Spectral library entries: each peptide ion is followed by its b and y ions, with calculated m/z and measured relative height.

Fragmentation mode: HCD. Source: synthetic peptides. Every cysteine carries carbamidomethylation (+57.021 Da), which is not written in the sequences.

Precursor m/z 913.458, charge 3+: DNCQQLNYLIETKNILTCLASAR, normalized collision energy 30
175.119; 130 (y1)
230.077; 449 (b2)
333.188; 129 (y3)
390.108; 569 (b3)
404.225; 151 (y4)
517.309; 137 (y5)
518.166; 134 (b4)
623.850; 130 (y11++)
646.225; 179 (b5)
674.374; 183 (y12++)
677.340; 261 (y6)
738.896; 357 (y13++)
778.388; 1000 (y7)
795.438; 247 (y14++)
851.980; 444 (y15++)
891.472; 997 (y8)
933.511; 178 (y16++)
990.533; 647 (y17++)
1004.556; 270 (y9)
1047.075; 999 (y18++)
1111.104; 599 (y19++)
1118.599; 631 (y10)
1175.133; 363 (y20++)
1347.741; 197 (y12)
1476.784; 419 (y13)
1589.868; 131 (y14)

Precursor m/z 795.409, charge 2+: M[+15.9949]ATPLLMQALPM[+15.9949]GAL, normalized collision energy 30
132.102; 49 (y1)
203.139; 39 (y2)
219.080; 250 (b2)
260.160; 14 (y3)
320.127; 127 (b3)
407.196; 32 (y4)
417.180; 33 (b4)
504.249; 1000 (y5)
530.264; 51 (b5)
617.333; 83 (y6)
643.348; 86 (b6)
774.389; 47 (b7)
816.428; 36 (y8)
902.447; 29 (b8)
973.485; 83 (b9)
1086.569; 57 (b10)

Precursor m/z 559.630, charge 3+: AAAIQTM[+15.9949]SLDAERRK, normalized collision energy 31
143.081; 301 (b2)
147.113; 15 (y1)
214.119; 361 (b3)
230.161; 10 (y3++)
327.203; 61 (b4)
330.201; 46 (y5++)
387.714; 11 (y6++)
444.257; 10 (y7++)
455.261; 10 (b5)
459.315; 34 (y3)
487.773; 47 (y8++)
561.290; 82 (y9++)
611.814; 555 (y10++)
675.843; 1000 (y11++)
732.385; 388 (y12++)
767.904; 501 (y13++)
803.422; 69 (y14++)

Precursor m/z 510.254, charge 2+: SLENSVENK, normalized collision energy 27
147.113; 43 (y1)
201.123; 795 (b2)
245.137; 3 (y4++)
261.156; 200 (y2)
288.653; 6 (y5++)
330.166; 114 (b3)
345.674; 5 (y6++)
390.198; 187 (y3)
410.196; 45 (y7++)
444.209; 27 (b4)
466.738; 67 (y8++)
489.267; 110 (y4)
531.241; 28 (b5)
576.299; 183 (y5)
630.309; 8 (b6)
690.342; 431 (y6)
759.352; 6 (b7)
819.384; 1000 (y7)
932.468; 12 (y8)

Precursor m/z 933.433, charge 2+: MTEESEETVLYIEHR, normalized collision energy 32
175.119; 250 (y1)
233.095; 245 (b2)
312.178; 566 (y2)
362.138; 149 (b3)
441.220; 440 (y3)
491.181; 176 (b4)
554.305; 385 (y4)
578.213; 58 (b5)
717.368; 832 (y5)
830.452; 1000 (y6)
836.298; 79 (b7)
929.520; 531 (y7)
1030.568; 793 (y8)
1159.611; 737 (y9)
1288.653; 515 (y10)
1375.685; 876 (y11)
1504.728; 341 (y12)
1633.770; 205 (y13)

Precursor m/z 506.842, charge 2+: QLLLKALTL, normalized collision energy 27
132.102; 620 (y1)
233.150; 1000 (y2)
242.150; 414 (b2)
329.729; 20 (y6++)
346.234; 40 (y3)
355.234; 218 (b3)
386.271; 101 (y7++)
417.271; 36 (y4)
441.295; 148 (b8++)
468.318; 60 (b4)
545.366; 752 (y5)
596.413; 19 (b5)
658.450; 726 (y6)
667.450; 65 (b6)
771.534; 919 (y7)
780.534; 121 (b7)
881.582; 79 (b8)
884.618; 84 (y8)

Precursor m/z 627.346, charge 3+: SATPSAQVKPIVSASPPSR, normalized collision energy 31
159.076; 356 (b2)
175.119; 100 (y1)
228.632; 102 (y4++)
260.124; 241 (b3)
456.257; 415 (y4)
457.259; 56 (y9++)
505.785; 65 (y10++)
515.246; 38 (b6)
543.289; 341 (y5)
614.326; 168 (y6)
683.396; 68 (y13++)
701.358; 465 (y7)
718.915; 101 (y14++)
762.431; 209 (y15++)
800.426; 209 (y8)
810.957; 1000 (y16++)
853.460; 238 (b18++)
861.481; 186 (y17++)
870.468; 518 (b9)
1010.563; 393 (y10)
1138.658; 62 (y11)

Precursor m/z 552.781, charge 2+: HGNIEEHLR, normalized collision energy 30
175.119; 202 (y1)
195.088; 586 (b2)
288.203; 67 (y2)
309.131; 146 (b3)
422.215; 78 (b4)
425.262; 143 (y3)
484.251; 145 (y8++)
554.305; 94 (y4)
683.347; 320 (y5)
796.431; 229 (y6)
910.474; 514 (y7)
967.496; 1000 (y8)

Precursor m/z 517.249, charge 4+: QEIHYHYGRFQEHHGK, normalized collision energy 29
147.113; 352 (y1)
204.134; 374 (y2)
341.193; 107 (y3)
465.894; 388 (y11+++)
508.251; 1000 (b4)
548.276; 223 (y9++)
565.934; 619 (y13+++)
603.629; 322 (y14+++)
629.807; 772 (y10++)
640.628; 356 (b15+++)
646.643; 188 (y15+++)
698.337; 289 (y11++)
779.869; 214 (y12++)
863.398; 73 (b13++)

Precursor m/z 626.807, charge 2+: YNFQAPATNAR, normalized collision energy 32
175.119; 42 (y1)
246.156; 15 (y2)
278.114; 430 (b2)
315.172; 43 (y6++)
350.690; 11 (y7++)
360.199; 17 (y3)
414.720; 9 (y8++)
425.182; 129 (b3)
488.254; 14 (y9++)
532.284; 33 (y5)
553.241; 23 (b4)
624.278; 33 (b5)
629.337; 1000 (y6)
700.374; 547 (y7)
828.432; 266 (y8)
975.501; 239 (y9)
1089.544; 15 (y10)